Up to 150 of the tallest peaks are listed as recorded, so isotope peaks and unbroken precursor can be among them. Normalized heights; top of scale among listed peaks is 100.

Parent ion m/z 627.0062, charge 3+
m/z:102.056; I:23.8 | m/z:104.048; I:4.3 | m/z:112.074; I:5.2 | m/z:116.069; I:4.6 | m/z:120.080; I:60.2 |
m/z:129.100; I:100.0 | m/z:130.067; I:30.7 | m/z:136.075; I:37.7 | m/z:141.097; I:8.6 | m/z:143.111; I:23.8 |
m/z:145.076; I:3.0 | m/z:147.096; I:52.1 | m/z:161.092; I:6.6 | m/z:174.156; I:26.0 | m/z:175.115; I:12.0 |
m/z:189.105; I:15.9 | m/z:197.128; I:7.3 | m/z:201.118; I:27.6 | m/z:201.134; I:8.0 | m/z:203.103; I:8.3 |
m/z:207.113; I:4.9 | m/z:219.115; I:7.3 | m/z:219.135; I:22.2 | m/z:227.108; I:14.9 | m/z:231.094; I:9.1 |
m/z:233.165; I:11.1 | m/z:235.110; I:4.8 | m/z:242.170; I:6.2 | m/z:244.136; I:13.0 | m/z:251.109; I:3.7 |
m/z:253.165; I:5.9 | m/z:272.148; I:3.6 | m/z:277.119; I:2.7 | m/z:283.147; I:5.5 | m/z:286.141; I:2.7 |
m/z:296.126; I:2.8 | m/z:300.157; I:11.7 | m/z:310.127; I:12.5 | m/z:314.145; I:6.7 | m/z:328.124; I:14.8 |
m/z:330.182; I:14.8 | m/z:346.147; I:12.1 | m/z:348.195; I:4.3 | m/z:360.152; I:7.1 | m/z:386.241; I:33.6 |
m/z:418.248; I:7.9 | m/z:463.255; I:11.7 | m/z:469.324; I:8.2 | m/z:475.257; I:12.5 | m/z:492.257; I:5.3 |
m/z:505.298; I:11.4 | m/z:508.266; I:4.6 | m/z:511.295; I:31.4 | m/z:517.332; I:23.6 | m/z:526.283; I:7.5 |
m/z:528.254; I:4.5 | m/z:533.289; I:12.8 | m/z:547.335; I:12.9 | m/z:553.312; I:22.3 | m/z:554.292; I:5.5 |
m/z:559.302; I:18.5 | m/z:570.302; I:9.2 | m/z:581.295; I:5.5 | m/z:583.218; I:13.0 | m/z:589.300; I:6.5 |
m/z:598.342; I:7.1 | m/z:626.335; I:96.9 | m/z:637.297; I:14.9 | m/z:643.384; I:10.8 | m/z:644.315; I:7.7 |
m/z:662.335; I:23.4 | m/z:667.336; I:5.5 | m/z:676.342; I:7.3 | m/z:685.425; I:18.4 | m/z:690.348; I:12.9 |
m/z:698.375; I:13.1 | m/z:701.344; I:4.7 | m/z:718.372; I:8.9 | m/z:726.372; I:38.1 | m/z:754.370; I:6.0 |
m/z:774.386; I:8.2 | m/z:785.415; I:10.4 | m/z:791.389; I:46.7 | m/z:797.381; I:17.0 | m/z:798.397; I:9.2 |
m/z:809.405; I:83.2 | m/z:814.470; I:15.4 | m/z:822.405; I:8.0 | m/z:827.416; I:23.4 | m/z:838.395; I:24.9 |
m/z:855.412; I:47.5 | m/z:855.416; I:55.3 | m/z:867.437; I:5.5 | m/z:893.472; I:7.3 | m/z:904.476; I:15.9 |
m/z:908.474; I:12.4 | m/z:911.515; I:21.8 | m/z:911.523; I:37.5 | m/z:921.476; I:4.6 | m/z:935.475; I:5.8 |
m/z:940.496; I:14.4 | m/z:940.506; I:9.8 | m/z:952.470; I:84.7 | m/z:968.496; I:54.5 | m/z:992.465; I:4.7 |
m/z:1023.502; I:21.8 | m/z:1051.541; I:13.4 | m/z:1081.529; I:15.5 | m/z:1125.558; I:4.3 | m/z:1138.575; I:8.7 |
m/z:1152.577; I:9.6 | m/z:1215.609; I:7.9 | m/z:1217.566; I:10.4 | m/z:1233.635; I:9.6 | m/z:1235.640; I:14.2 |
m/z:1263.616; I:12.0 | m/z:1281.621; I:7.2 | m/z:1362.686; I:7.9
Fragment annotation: 386.24 y4, 685.43 y7 +SVL, 814.47 y8 +E, 911.52 y9 +P, 492.26 b4, 726.37 b6 +PH, 855.41 b7 +E, 968.50 b8 +L, 1281.62 b11 +PES, 1263.62 b11-H2O, 1362.69 b12-H2O, 161.09 a2, 698.38 a6, 827.42 a7, 940.51 a8, 102.06 E immonium, 120.08 F immonium
Rank 1: TSFRPHELPESVLPAAK - very high
PTMs: none; Elemental formula: C85H135N23O25; Monoisotopic mass: 1877.9999 Da; Precursor error: -1.7 ppm; Intensity explained: 21%; Backbone bonds with an ion: 8 of 16; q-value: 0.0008
Another precursor seems to contribute: ETDVFEDATVK/2 at m/z 627.30, with 662.34 y6, 809.41 y7, 908.47 y8, 1023.50 y9

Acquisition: Proteolysis: trypsin.